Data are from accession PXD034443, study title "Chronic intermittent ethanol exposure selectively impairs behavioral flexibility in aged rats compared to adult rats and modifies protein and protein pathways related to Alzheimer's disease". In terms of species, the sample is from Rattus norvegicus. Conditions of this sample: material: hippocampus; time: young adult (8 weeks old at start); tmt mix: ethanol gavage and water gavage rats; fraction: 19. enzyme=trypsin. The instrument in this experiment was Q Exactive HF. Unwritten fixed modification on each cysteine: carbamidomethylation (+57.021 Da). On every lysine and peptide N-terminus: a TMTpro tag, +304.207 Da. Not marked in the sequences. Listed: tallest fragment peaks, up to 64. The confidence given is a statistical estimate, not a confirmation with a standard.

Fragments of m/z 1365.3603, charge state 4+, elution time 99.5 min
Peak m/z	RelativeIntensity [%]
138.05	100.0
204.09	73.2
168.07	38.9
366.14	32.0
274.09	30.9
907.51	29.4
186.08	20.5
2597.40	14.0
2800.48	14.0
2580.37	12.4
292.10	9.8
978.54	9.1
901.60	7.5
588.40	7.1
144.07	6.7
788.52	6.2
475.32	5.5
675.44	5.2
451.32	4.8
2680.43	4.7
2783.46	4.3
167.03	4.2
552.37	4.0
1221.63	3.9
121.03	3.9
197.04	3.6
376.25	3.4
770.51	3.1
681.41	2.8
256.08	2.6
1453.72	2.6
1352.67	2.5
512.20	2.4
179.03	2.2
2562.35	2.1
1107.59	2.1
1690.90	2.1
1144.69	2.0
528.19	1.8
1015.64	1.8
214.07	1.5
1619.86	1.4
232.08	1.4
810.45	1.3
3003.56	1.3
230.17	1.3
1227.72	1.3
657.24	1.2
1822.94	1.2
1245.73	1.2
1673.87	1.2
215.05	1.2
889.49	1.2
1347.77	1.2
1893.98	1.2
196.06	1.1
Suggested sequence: AVISLLNETMNEAPEETK with an N-glycan of about 2861 Da, composition not settled (90%)
Explained peaks:
451.32  y1
552.37  y2
681.41  y3
810.45  y4
907.51  y5
978.54  y6
1107.59  y7
1221.63  y8
1352.67  y9
1453.72  y10
376.25  b1
475.32  b2
588.40  b3
675.44  b4
788.52  b5
901.60  b6
1015.64  b7
1144.69  b8
1245.73  b9
1619.86  b12
1690.90  b13
889.49  y5-H2O
770.51  b5-H2O
1227.72  b9-H2O
1673.87  b13-NH3
138.05  HexNAc fragment oxonium
144.07  HexNAc fragment oxonium
168.07  HexNAc-2H2O oxonium
186.08  HexNAc-H2O oxonium
204.09  HexNAc oxonium
274.09  NeuAc-H2O oxonium
292.10  NeuAc oxonium
366.14  HexHexNAc oxonium
528.19  Hex2HexNAc oxonium
657.24  HexHexNAcNeuAc oxonium
2597.40  Y0
2800.48  Y1
3003.56  Y2